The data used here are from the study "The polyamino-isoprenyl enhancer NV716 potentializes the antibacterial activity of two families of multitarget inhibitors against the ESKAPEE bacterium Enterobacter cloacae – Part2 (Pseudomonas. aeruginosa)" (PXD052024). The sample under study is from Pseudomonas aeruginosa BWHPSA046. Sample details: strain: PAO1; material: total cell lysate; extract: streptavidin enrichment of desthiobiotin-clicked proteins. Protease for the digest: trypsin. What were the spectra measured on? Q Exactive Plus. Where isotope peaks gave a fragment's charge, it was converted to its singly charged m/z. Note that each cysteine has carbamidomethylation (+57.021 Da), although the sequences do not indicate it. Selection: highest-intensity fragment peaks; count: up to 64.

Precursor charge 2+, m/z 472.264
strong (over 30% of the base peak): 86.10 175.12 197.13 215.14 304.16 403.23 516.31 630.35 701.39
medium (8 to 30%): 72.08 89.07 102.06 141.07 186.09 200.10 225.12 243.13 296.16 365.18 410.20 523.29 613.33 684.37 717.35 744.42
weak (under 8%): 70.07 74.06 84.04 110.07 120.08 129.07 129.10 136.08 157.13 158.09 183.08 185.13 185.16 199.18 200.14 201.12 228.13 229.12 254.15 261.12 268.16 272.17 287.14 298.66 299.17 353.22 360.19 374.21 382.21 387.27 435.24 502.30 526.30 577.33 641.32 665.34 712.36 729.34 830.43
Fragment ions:
| m/z | ion |
|---|---|
| 175.12 | y1 +R |
| 304.16 | y2 +E |
| 403.23 | y3 +V |
| 516.31 | y4 +L |
| 630.35 | y5 +N |
| 701.39 | y6 +A |
| 243.13 | b2 +EL |
| 158.09 | y1-NH3 |
| 287.14 | y2-NH3 |
| 613.33 | y5-NH3 |
| 684.37 | y6-NH3 |
| 225.12 | b2-H2O |
| 296.16 | b3-H2O |
| 410.20 | b4-H2O |
| 523.29 | b5-H2O |
| 102.06 | a1 |
| 215.14 | a2 |
| 157.13 | int. LA-CO |
| 185.13 | int. LA |
| 186.09 | int. AN |
| 200.14 | int. NL-CO |
| 201.12 | int. VE-CO |
| 228.13 | int. NL |
| 229.12 | int. VE |
| 299.17 | int. LAN |
| 72.08 | imm. V |
| 84.04 | imm. E-H2O |
| 86.10 | imm. L/I |
Possible peptides:
* ELANLVER (99%)
Mods: none
Molecular formula: C40H70N12O14
Intensity explained: 72%
Bonds covered: 6 of 7
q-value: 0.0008
Order taken from the database: E1-L2